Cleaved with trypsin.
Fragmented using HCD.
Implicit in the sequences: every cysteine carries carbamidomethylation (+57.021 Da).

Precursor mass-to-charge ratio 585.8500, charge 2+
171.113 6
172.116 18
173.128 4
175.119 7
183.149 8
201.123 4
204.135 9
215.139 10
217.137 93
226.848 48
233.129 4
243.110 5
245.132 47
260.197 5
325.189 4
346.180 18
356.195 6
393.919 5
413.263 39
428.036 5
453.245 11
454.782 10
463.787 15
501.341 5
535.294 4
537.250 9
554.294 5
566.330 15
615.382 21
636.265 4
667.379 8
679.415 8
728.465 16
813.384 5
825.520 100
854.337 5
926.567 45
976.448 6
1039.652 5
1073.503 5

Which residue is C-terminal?
Lysine, i.e. K.

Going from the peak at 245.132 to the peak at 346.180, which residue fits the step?
The gap comes to 101.048. The residue that fits is threonine (T), residue mass 101.048.

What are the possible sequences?
MLTPINQLLK 0.99

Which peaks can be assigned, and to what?
825.520 (y(7)) | 217.137 (a(2)) | 245.132 (b(2)) | 926.567 (y(8)) | 413.263 (y(7)++) | 615.382 (y(5)) | 346.180 (b(3)) | 728.465 (y(6)) | 463.787 (y(8)++) | 566.330 (internal PINQL) | 453.245 (internal PINQ) | 454.782 (y(8)-H2O++) | 215.139 (internal LT) | 679.415 (internal PINQLL) | 356.195 (internal INQ) | 243.110 (internal NQ) | 1039.652 (y(9)) | 501.341 (y(4)) | 260.197 (y(2)) | 325.189 (internal PIN)

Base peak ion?
m/z: 825.520 | Ion: y(7) | Description: the last 7 residues (PINQLLK), charge 1+

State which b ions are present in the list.
b2 and b3.

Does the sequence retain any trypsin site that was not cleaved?
None.